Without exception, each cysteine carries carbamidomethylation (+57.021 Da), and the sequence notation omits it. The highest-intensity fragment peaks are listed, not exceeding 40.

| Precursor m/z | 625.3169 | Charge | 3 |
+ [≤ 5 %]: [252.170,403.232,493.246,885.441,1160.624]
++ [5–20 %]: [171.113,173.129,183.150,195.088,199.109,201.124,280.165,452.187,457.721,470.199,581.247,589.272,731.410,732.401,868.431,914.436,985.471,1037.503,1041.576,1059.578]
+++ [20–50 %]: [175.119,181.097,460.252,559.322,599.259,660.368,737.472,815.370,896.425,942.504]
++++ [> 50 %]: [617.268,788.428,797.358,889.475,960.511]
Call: HGSSTFPTVATGATVGLDR
Reliability: confident, 99%
Molecular formula: C80H128N24O28
Mass error: -2.2 ppm
Backbone bonds with an ion: 14 of 18
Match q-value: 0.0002
Protein match: Eukaryotic translation initiation factor 3 subunit H (BJF96_g5169, A0A2J8C3E7)
Position in protein: 28-46
Precursor neutral mass: 1872.929 Da
Order taken from the database: H1-G2, S3-T5, L17-D18
Annotation: y1 +R (175.119) | y3 +LD (403.232) | y4 +G (460.252) | y5 +V (559.322) | y5 2+ (280.165) | y6 +T (660.368) | y7 +A (731.410) | y8 +G (788.428) | y9 +T (889.475) | y10 +A (960.511) | y11 +V (1059.578) | y12 +T (1160.624) | b2 +HG (195.088) | b5 +SST (470.199) | b6 +F (617.268) | b8 +PT (815.370) | b9 +V (914.436) | b9 2+ (457.721) | b10 +A (985.471) | b10 2+ (493.246) | y10-H2O (942.504) | y11-H2O (1041.576) | b5-H2O (452.187) | b6-H2O (599.259) | b8-H2O (797.358) | b9-H2O (896.425) | a6 (589.272) | internal-VA (171.113) | internal-TV-CO (173.129) | internal-PT-H2O (181.097) | internal-PT (199.109) | internal-TV (201.124)

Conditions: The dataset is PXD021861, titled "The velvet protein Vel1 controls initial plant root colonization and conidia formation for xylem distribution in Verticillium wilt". Source organism: Verticillium dahliae JR2. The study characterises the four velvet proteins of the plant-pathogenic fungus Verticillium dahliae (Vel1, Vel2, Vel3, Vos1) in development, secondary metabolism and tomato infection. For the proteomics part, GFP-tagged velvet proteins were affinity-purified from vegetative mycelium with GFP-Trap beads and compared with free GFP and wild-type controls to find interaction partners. The sample: strain: JR2; material: mycelium; medium: potato dextrose medium; time: 72 h growth; extract: GFP-Trap affinity pull-down. Enzyme used for proteolysis: trypsin. For these measurements the instrument was Q Exactive HF. Multiply charged fragments may be listed at their singly charged m/z, since the data were charge-deconvoluted.